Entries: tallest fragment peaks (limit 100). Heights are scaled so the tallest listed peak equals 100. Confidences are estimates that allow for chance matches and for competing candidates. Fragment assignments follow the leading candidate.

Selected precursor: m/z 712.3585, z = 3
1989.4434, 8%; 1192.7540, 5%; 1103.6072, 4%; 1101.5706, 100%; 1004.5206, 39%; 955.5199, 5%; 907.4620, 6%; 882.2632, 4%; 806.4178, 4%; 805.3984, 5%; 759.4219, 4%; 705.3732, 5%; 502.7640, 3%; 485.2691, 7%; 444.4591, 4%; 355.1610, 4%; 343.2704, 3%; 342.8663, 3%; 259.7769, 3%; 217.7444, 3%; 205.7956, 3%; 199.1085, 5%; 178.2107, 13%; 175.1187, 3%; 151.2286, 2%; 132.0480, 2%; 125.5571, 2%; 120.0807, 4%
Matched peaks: 1101.5706 -> y10, 1004.5206 -> y9, 907.4620 -> y8, 705.3732 -> y6, 199.1085 -> PT internal, 120.0807 -> F immonium, 806.4178 -> y7, 175.1187 -> y1, 502.7640 -> y9²⁺
Match: FENPFGLASAPPTTNTAMIR [0.90]
PTMs: none | Calculated mass: 2134.0517 Da | Intensity explained: 67% | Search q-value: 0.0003 | From protein: Dihydropyrimidine dehydrogenase [NADP(+)] (LOC113494686, A0A7E5VKS0) | Location: 538-557 | Organism: Trichoplusia ni

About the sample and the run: The study's record names Spodoptera frugiperda and Trichoplusia ni. Sample details: strain: High Five; material: cells; extract: tryptic peptides, high pH reversed-phase prefractionated; method: MaxQuant Andromeda peak list, HCD FTMS. The protease here was trypsin. These are deconvoluted peaks, so an ion of higher charge, the precursor included, can appear at its 1+ m/z.